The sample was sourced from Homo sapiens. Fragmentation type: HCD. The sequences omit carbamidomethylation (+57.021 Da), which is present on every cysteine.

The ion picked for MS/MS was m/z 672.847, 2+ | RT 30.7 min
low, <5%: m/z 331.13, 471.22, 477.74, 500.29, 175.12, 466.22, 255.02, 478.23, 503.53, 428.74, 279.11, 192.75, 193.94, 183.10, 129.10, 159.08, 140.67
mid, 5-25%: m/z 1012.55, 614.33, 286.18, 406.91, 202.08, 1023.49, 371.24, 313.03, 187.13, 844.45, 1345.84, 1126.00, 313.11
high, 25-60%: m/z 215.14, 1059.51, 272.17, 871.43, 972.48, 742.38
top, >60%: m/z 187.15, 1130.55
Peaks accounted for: 175.12 = y1 +R; 272.17 = y2 +P; 371.24 = y3 +V; 500.29 = y4 +E; 614.33 = y5 +N; 742.38 = y6 +Q; 871.43 = y7 +E; 972.48 = y8 +T; 1059.51 = y9 +S; 1130.55 = y10 +A; 215.14 = b2 +TL; 286.18 = b3 +A; 477.74 = y8-H2O^2+; 478.23 = y8-NH3^2+; 187.15 = a2; 159.08 = internal-AS; 471.22 = internal-QNEV
Potential peptides:
  TLASTEQNEVPR (0.99)
Protein match: Zinc finger protein 483 (ZNF483, Q8TF39) | Residues: 19-30 | Measured neutral mass: 1343.679 Da